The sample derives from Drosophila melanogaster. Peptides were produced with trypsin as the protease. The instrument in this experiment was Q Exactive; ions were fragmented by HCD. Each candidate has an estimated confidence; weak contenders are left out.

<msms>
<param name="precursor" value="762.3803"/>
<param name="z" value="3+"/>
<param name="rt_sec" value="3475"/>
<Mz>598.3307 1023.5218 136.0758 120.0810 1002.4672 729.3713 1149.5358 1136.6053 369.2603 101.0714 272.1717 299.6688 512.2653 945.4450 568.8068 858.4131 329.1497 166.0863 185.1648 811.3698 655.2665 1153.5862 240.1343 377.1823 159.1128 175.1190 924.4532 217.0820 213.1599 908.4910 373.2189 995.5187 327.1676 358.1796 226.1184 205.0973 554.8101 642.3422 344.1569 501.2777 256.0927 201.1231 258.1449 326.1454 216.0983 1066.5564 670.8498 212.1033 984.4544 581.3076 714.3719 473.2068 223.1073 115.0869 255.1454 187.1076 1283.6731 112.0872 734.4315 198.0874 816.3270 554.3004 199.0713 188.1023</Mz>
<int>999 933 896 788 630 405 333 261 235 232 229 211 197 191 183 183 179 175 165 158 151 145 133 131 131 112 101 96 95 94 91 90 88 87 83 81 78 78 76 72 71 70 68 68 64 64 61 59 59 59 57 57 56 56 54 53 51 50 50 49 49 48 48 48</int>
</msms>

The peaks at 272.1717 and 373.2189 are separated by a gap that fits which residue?
Here the gap is 101.0472, a match for threonine (T) with its residue mass of 101.0477.

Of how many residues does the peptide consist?
22 residues long.

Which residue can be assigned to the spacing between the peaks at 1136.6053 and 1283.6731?
The gap amounts to 147.0678; the matching residue is phenylalanine (F) at residue mass 147.0684.

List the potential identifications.
1. VLRPPGGGSSDIFGSEMPQTPR 0.99

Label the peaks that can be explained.
101.0714 is immonium Q; 112.0872 is immonium R-NH3; 120.0810 is immonium F; 175.1190 is y1; 185.1648 is a2; 199.0713 is int. SE-H2O; 205.0973 is int. FG; 212.1033 is int. PGG; 213.1599 is b2; 217.0820 is int. SE; 226.1184 is int. PQ; 255.1454 is y2-NH3; 272.1717 is y2; 299.6688 is y5^2; 327.1676 is int. PQT; 369.2603 is b3; 373.2189 is y3; 501.2777 is y4; 512.2653 is b11^2; 568.8068 is b12^2; 581.3076 is y5-NH3; 598.3307 is y5; 642.3422 is b13^2; 670.8498 is b14^2; 714.3719 is b15^2; 729.3713 is y6; 734.4315 is b8; 858.4131 is y7; 908.4910 is b10; 945.4450 is y8; 984.4544 is y9-H2O; 1002.4672 is y9; 1023.5218 is b11; 1136.6053 is b12; 1149.5358 is y10; 1283.6731 is b13

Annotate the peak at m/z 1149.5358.
The m/z 1149.5358 peak is y10, meaning the last 10 residues (FGSEMPQTPR), charge 1+.